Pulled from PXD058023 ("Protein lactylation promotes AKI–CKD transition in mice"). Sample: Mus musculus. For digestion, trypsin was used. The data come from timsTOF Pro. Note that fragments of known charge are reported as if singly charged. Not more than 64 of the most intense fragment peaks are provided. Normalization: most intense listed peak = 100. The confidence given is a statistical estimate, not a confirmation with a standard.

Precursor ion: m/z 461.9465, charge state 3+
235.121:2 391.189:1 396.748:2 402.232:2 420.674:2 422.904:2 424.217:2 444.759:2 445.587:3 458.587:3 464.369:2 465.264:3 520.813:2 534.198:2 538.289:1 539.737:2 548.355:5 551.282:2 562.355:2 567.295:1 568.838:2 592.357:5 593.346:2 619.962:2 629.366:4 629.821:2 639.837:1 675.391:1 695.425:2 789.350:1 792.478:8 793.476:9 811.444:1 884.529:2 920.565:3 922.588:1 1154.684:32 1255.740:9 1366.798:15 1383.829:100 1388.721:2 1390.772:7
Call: KTPHKPFLLFR 99%
Molecular formula: C68H106N18O13 | Precursor error: -0.7 ppm | From protein: Long-chain fatty acid transport protein 2 (Slc27a2, O35488) | Residues: 65-75
Marked peaks:
235.121 2 ?
391.189 1 ?
396.748 2 y6++
402.232 2 ?
420.674 2 ?
422.904 2 ?
424.217 2 ?
444.759 2 ?
445.587 3 ?
458.587 3 ?
464.369 2 ?
465.264 3 ?
520.813 2 y8-NH3++
534.198 2 ?
538.289 1 ?
539.737 2 ?
548.355 5 y4
551.282 2 ?
562.355 2 ?
567.295 1 ?
568.838 2 ?
592.357 5 b5
593.346 2 ?
619.962 2 ?
629.366 4 ?
629.821 2 ?
639.837 1 ?
675.391 1 ?
695.425 2 y5
789.350 1 ?
792.478 8 y6
793.476 9 ?
811.444 1 ?
884.529 2 ?
920.565 3 y7
922.588 1 ?
1154.684 32 y9
1255.740 9 y10
1366.798 15 ?
1383.829 100 precursor
1388.721 2 ?
1390.772 7 ?